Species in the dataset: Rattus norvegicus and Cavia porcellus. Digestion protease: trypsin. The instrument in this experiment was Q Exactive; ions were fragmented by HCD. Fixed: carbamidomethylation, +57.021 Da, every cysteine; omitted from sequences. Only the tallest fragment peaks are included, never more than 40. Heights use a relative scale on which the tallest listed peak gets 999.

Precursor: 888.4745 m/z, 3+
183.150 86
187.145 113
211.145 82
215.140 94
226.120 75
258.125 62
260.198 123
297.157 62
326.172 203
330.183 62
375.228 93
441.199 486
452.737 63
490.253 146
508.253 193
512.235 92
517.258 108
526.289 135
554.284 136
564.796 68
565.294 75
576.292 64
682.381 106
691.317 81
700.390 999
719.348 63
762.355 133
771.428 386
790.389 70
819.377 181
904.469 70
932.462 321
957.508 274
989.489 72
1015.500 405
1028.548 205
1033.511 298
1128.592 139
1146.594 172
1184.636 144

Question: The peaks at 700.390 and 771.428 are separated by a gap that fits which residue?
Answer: The spacing of 71.038 matches alanine (A), whose residue mass is 71.037.

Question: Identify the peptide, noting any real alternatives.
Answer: {"GPAAAAHDAGITIFSVGVAWAPLDDLK": "secure"}

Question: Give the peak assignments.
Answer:
- int(PL-28), 183.150
- int(IT-28), 187.145
- int(PL), 211.145
- int(IT), 215.140
- b3, 226.120
- int(AW), 258.125
- y2, 260.198
- b4, 297.157
- int(PLD), 326.172
- y3, 375.228
- int(PLDD), 441.199
- y4, 490.253
- b12-18^2, 508.253
- b12^2, 517.258
- int(PLDDL), 554.284
- b13-18^2, 564.796
- b13-18^2 isotope, 565.294
- b7, 576.292
- y6-18, 682.381
- b8, 691.317
- y6, 700.390
- b9, 762.355
- y7, 771.428
- b10, 819.377
- a11, 904.469
- b11, 932.462
- y8, 957.508
- b12-18, 1015.500
- y9, 1028.548
- b12, 1033.511
- b13-18, 1128.592
- b13, 1146.594
- y11, 1184.636

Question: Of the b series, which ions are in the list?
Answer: b3, b4, b7, b8, b9, b10, b11, b12 and b13.

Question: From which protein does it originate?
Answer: Cochlin (COCH, P84552, Cavia porcellus), residues 484 to 510 (other genes whose proteins hold it: 1).

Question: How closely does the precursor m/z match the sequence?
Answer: A theoretical m/z of 888.4658 puts the error at +9.8 ppm.